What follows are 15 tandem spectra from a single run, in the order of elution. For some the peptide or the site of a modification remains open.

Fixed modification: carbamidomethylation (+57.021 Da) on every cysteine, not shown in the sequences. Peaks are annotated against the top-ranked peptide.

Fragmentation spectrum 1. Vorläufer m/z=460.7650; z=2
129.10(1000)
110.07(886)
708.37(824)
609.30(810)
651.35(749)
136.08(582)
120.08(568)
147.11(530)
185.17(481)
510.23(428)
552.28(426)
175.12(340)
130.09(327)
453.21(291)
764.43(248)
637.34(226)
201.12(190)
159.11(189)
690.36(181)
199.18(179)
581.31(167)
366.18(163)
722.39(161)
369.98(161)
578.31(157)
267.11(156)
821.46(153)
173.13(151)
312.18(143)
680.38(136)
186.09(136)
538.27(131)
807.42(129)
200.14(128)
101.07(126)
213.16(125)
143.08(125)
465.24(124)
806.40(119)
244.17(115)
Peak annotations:
y1 147.11
y4 538.27
y5 651.35
y6 708.37
b2 213.16
y1-H2O 129.10
y1-NH3 130.09
a2 185.17
immonium Y 136.08
Interpretation: LVGINYNK
Certainty: 0.90
Share of listed intensity explained: 39%

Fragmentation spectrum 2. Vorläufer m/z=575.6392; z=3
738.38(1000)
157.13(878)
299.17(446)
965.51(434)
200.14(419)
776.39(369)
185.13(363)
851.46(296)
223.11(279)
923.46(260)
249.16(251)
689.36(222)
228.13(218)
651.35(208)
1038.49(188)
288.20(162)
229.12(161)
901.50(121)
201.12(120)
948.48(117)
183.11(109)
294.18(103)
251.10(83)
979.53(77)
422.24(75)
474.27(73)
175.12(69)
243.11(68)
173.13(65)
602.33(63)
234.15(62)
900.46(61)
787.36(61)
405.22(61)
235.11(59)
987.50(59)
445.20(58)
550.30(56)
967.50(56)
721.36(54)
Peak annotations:
y8 979.53
a2 249.16
Interpretation: YINQNINTFDLNKK
Certainty: 0.60
Next best: other - 0.40

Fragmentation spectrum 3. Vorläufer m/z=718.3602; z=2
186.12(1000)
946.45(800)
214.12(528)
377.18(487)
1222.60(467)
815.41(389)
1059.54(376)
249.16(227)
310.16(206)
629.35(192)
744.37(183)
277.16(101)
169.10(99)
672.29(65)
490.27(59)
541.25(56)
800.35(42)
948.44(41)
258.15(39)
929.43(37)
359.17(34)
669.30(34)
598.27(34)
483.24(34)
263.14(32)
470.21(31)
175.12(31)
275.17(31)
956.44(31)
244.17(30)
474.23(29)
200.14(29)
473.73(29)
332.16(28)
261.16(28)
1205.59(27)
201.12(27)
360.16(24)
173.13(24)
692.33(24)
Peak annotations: no assignments
Interpretation: none found

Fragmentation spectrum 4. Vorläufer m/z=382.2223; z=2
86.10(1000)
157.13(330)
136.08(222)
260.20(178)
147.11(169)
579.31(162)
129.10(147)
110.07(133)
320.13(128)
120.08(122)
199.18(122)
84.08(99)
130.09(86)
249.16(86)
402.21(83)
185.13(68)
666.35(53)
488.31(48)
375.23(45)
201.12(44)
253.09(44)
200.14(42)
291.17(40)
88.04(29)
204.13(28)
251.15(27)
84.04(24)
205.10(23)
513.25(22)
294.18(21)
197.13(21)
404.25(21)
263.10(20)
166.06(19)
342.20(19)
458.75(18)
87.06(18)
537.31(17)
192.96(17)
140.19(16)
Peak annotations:
y1 147.11
y2 260.20
y3 375.23
y5 579.31
b2 185.13
y1-H2O 129.10
y1-NH3 130.09
a2 157.13
internal-GF 205.10
internal-FD 263.10
internal-GFD 320.13
immonium K-NH3 84.08
immonium L/I 86.10
immonium D 88.04
immonium F 120.08
Interpretation: ALGFDIK
Certainty: 0.50
Next best: other - 0.50

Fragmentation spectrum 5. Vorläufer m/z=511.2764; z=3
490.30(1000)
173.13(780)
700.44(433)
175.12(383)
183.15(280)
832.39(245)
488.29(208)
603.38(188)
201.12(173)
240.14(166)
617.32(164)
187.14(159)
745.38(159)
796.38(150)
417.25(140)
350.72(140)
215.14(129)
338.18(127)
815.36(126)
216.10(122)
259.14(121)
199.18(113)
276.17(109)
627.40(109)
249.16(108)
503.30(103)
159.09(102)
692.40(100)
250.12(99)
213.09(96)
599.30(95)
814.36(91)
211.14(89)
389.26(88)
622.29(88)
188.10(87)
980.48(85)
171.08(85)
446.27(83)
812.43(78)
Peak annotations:
y1 175.12
y2 276.17
y3 389.26
y4 490.30
y5 603.38
y6 700.44
y6^2+ 350.72
b7 832.39
y2-NH3 259.14
b2-H2O 240.14
b7-NH3 815.36
internal-PI-CO 183.15
internal-IT-CO 187.14
internal-TN-CO 188.10
internal-PI 211.14
internal-PD 213.09
internal-IT 215.14
internal-TN 216.10
Interpretation: EKPDFTNPITLTR
Certainty: 0.98
Share of listed intensity explained: 55%

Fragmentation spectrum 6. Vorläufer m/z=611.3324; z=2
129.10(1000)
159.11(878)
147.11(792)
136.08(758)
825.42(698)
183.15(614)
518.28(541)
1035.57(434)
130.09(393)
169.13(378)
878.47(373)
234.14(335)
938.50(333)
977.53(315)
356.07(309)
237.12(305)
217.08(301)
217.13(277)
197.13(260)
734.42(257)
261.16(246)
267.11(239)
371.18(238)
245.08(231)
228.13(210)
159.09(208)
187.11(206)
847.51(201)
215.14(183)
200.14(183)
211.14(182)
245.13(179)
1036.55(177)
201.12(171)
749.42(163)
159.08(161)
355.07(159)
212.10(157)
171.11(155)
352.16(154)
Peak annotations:
y1 147.11
y6 825.42
y7 938.50
y8^2+ 518.28
b2 187.11
y1-H2O 129.10
y1-NH3 130.09
a2 159.11
internal-PLC 371.18
immonium Y 136.08
Interpretation: SVPLCILYEK
Certainty: 0.85
Next best: other - 0.15
Share of listed intensity explained: 44%

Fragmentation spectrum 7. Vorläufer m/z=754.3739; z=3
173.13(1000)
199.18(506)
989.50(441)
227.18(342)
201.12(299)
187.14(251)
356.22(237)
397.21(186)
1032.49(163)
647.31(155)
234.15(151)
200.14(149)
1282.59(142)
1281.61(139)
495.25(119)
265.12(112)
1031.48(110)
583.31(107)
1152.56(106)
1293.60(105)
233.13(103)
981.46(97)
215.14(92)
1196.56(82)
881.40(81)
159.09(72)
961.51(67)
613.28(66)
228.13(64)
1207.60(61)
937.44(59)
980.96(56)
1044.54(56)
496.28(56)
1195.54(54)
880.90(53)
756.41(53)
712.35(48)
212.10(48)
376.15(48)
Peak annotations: no assignments
Interpretation: unidentified

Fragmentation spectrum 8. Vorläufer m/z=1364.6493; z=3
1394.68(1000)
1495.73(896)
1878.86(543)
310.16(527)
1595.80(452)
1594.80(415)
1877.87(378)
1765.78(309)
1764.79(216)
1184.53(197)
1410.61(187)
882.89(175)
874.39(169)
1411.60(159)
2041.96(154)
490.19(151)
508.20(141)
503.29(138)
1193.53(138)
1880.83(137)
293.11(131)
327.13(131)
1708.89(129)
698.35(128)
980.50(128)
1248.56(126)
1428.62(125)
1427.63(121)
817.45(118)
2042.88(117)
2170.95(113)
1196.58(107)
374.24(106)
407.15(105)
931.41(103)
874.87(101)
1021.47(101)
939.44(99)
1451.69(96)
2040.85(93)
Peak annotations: no assignments
Interpretation: unassigned

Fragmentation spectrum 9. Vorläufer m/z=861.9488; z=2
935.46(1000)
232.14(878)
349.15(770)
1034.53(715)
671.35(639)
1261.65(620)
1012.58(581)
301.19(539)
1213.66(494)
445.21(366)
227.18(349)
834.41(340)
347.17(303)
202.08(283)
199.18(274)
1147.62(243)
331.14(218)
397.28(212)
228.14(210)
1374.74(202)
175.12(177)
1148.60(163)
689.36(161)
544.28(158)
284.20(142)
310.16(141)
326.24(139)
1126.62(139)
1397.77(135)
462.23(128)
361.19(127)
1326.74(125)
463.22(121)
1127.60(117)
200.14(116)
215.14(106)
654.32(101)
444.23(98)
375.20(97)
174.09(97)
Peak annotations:
y1 175.12
y9 935.46
y10 1034.53
y12 1261.65
b3 375.20
b4 462.23
b6 689.36
b11 1148.60
b4-H2O 444.23
b4-NH3 445.21
b6-H2O 671.35
Interpretation: M[Oxidation]VKSLNVSSSVNQASR
Certainty: 0.85
Next best: other - 0.15
Share of listed intensity explained: 35%

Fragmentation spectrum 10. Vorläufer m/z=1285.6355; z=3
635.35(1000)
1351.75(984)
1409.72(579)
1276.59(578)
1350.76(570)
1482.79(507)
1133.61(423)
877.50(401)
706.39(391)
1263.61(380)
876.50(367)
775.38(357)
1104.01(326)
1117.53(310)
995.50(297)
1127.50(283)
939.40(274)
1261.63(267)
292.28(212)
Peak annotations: no assignments
Interpretation: none found

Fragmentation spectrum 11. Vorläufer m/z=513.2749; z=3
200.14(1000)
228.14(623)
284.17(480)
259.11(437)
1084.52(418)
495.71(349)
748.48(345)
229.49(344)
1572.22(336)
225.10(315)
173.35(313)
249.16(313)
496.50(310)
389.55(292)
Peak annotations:
y2 284.17
y8 1084.52
b2 228.14
a2 200.14
Interpretation: INIIDDFFLYHK
Certainty: 0.85
Next best: other - 0.15
Share of listed intensity explained: 43%

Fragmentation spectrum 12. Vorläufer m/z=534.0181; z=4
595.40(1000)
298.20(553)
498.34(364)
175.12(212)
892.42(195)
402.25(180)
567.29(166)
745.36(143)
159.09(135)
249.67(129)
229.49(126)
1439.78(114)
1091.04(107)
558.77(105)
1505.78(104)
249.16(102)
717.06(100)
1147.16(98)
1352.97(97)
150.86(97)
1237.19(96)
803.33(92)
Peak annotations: no assignments
Interpretation: no reliable match

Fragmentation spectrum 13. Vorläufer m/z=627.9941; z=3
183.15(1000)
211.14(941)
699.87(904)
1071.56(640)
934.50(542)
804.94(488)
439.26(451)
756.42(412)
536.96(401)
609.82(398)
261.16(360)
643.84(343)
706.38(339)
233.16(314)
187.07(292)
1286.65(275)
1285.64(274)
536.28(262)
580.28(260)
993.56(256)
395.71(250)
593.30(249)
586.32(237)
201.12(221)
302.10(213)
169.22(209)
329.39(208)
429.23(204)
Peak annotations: no assignments
Interpretation: none found

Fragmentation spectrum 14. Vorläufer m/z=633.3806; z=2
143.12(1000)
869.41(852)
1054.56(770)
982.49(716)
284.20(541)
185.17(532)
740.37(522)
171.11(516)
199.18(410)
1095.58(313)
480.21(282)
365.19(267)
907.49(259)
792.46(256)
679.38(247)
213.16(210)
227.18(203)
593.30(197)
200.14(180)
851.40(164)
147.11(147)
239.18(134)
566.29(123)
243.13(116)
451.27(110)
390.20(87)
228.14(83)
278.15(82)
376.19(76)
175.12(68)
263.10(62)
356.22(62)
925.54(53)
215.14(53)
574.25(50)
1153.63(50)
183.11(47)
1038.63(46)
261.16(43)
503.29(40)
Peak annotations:
y1 147.11
y7 925.54
y8 1038.63
b2 228.14
a2 200.14
Interpretation: NLIYELIFIK
Certainty: 0.35
Next best: other - 0.65
Probably mixed in: GILLEFLDSMK, 2+, precursor 633.35. Ions: b2 171.11, y2 278.15, b3 284.20, y3 365.19, y4 480.21, y5 593.30, y6 740.37, y7 869.41, y8 982.49, y9 1095.58

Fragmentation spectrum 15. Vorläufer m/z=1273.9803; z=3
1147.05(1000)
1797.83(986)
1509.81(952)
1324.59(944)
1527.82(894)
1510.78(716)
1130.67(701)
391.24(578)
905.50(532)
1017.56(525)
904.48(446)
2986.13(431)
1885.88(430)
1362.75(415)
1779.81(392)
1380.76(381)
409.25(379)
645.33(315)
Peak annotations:
y5 645.33
y11 1324.59
y15 1797.83
y20^2+ 1147.05
b8 904.48
b9 1017.56
b10 1130.67
b12 1380.76
b13 1527.82
y15-H2O 1779.81
b12-H2O 1362.75
b13-H2O 1509.81
b13-NH3 1510.78
Interpretation: LNIDPTHILIYSFPPLTSPVNYSSYNIDSFTYK
Certainty: 0.90
Share of listed intensity explained: 79%

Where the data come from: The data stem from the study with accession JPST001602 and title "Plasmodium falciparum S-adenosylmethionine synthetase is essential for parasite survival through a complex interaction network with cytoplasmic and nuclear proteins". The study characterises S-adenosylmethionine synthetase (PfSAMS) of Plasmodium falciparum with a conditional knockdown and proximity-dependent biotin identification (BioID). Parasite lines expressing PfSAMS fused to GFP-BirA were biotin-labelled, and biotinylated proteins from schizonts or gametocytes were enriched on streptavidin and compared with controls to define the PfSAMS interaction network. Recorded for this sample: organism: Plasmodium falciparum; strain: NF54; extract: streptavidin pull-down of biotinylated proteins; method: nanoLC-MS/MS Orbitrap Exploris 480 DDA positive mode. Protease: trypsin. Ion dissociation was performed by HCD.